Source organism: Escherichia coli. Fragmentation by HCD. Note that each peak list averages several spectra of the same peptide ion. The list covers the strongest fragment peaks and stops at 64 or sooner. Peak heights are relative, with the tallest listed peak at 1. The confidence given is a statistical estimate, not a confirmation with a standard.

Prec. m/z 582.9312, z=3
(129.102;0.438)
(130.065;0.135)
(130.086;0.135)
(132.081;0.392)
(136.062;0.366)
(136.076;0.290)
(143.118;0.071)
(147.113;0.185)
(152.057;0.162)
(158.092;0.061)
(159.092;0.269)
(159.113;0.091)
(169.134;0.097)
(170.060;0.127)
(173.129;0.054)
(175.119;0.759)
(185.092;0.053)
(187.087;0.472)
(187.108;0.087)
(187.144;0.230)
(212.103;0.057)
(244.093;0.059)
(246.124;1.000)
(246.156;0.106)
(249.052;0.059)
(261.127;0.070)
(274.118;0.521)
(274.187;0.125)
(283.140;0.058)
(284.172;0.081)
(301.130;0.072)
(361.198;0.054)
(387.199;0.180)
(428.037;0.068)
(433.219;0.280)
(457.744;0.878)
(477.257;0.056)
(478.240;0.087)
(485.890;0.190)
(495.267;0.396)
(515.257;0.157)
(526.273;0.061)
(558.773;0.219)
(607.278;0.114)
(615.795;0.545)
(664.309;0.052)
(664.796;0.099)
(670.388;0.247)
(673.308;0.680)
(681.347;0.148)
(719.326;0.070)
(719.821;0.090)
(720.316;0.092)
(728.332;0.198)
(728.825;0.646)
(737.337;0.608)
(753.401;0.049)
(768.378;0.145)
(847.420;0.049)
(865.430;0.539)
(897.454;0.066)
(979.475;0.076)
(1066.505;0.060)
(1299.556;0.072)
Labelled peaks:
175.119 y1
387.199 y3
457.744 y9^2+
515.257 y10^2+
558.773 y11^2+
615.795 y12^2+
673.308 y13^2+
737.337 y14^2+
274.118 b2
158.092 y1-NH3
526.273 y4-NH3
753.401 y7-NH3
897.454 y9-NH3
607.278 y12-NH3^2+
664.309 y13-H2O^2+
664.796 y13-NH3^2+
728.332 y14-H2O^2+
728.825 y14-NH3^2+
720.316 b14-H2O^2+
246.124 a2
244.093 internal QD
159.092 Imm-W
First choice: SWQDNSDGSGAVRPDR (0.99)
Modifications: none | Intensity explained: 52% | Protein: Alpha-2-macroglobulin (yfhM, P76578) | Residues: 742-757